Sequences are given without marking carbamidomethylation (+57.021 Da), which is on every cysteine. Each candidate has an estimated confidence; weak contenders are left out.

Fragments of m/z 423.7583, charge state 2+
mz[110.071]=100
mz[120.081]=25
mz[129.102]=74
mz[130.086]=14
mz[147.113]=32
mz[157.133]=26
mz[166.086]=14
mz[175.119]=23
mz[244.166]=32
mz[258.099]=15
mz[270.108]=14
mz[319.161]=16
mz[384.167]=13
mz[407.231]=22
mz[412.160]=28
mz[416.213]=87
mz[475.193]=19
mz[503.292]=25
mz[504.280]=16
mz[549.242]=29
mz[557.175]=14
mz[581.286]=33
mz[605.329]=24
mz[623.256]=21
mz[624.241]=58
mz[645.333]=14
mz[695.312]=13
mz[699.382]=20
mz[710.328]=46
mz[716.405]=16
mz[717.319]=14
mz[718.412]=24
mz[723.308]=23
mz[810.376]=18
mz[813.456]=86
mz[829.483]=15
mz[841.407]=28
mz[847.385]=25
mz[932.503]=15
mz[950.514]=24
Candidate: KLTPYPK
Match probability: 0.90
Alternative assignments: none
Formula: C41H67N9O10
Monoisotopic mass: 845.5011 Da
Error: +1.1 ppm
Bond coverage: 6 of 6
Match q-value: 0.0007
Observed mass: 845.502 Da
Stretches of unproven order: none
Peak assignments:
mz[110.071]=100 = unknown
mz[120.081]=25 = unknown
mz[129.102]=74 = y1-H2O+
mz[130.086]=14 = y1-NH3+
mz[147.113]=32 = y1+
mz[157.133]=26 = unknown
mz[166.086]=14 = unknown
mz[175.119]=23 = unknown
mz[244.166]=32 = y2+
mz[258.099]=15 = unknown
mz[270.108]=14 = unknown
mz[319.161]=16 = unknown
mz[384.167]=13 = unknown
mz[407.231]=22 = y3+
mz[412.160]=28 = unknown
mz[416.213]=87 = unknown
mz[475.193]=19 = unknown
mz[503.292]=25 = unknown
mz[504.280]=16 = y4+
mz[549.242]=29 = unknown
mz[557.175]=14 = unknown
mz[581.286]=33 = unknown
mz[605.329]=24 = y5+
mz[623.256]=21 = unknown
mz[624.241]=58 = unknown
mz[645.333]=14 = unknown
mz[695.312]=13 = unknown
mz[699.382]=20 = unknown
mz[710.328]=46 = unknown
mz[716.405]=16 = unknown
mz[717.319]=14 = unknown
mz[718.412]=24 = y6+
mz[723.308]=23 = unknown
mz[810.376]=18 = unknown
mz[813.456]=86 = unknown
mz[829.483]=15 = unknown
mz[841.407]=28 = unknown
mz[847.385]=25 = unknown
mz[932.503]=15 = unknown
mz[950.514]=24 = unknown

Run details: The digest was prepared with trypsin. Spectra were acquired on Orbitrap Exploris 480.